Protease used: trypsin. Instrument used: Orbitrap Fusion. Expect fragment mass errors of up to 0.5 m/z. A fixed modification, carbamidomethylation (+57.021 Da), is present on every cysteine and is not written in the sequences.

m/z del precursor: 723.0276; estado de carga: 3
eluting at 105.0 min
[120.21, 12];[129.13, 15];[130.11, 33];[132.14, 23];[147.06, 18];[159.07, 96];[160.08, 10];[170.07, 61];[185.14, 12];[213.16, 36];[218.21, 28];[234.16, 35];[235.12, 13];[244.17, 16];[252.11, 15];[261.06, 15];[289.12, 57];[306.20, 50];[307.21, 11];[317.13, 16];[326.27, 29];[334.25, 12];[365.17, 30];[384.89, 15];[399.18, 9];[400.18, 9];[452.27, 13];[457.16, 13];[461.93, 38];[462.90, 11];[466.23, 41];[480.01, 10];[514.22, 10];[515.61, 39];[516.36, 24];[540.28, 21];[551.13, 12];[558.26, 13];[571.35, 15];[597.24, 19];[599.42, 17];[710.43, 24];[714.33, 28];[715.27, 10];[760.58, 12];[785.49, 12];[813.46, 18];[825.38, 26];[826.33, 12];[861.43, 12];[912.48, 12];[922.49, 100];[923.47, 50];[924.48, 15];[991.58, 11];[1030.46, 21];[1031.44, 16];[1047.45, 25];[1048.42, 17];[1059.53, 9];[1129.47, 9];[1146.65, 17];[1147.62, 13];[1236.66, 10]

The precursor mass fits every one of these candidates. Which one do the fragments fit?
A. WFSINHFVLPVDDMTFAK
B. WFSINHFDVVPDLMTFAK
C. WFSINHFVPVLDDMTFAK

Final answer: B, WFSINHFDVVPDLMTFAK. Tally of matched b and y ions: 10 for A, 14 for B and 10 for C.

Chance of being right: 0.99
Annotated peaks:
147.06 → y(1)
218.21 → y(2)
365.17 → y(3)
466.23 → y(4)
597.24 → y(5)
710.43 → y(6)
825.38 → y(7)
922.49 → y(8)
461.93 → y(8)++
760.58 → y(13)++
334.25 → b(2)
1047.45 → b(8)
1146.65 → b(9)
129.13 → y(1)-H2O
130.11 → y(1)-NH3
1030.46 → b(8)-NH3
306.20 → a(2)
120.21 → immonium F
159.07 → immonium W
826.33 → y(7) M+1
923.47 → y(8) M+1
1031.44 → b(8)-NH3 M+1
1048.42 → b(8) M+1
1147.62 → b(9) M+1